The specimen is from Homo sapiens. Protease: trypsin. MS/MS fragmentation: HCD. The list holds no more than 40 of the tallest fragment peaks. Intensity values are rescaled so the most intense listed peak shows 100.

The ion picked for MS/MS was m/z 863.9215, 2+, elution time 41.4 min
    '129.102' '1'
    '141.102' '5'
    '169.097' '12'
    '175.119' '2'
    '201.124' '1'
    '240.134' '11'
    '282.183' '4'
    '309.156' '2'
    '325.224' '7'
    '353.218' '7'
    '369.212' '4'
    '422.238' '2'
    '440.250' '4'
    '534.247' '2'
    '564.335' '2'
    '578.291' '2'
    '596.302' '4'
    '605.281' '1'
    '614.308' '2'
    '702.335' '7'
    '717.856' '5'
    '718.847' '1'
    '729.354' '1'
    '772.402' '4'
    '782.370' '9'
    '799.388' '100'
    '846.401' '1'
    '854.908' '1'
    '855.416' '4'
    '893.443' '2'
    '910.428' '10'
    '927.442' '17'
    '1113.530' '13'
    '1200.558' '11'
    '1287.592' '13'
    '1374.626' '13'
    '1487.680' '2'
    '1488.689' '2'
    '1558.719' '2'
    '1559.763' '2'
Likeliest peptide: APALSSSWQPPANMNR
Certainty: high
Modified residues: none; Monoisotopic mass: 1725.8257 Da; Precursor error: +1.6 ppm; Matched intensity: 87%; Cleavages seen: 12 of 15; Taxon: Homo sapiens; Order not fixed by the main ion series: A1-P2, N13-N15
Annotated peaks:
799.388,y7
927.442,y8
1374.626,y12
1113.530,y9
1287.592,y11
169.097,b2
240.134,b3
1200.558,y10
910.428,b9-H2O
325.224,a4
702.335,y6
353.218,b4
141.102,a2
855.416,precursor-NH3²⁺
440.250,b5
369.212,internal PALS
282.183,internal PAL
596.302,b7-H2O
422.238,b5-H2O
534.247,y4
614.308,b7
175.119,y1
854.908,precursor-H2O²⁺
201.124,internal LS
605.281,y5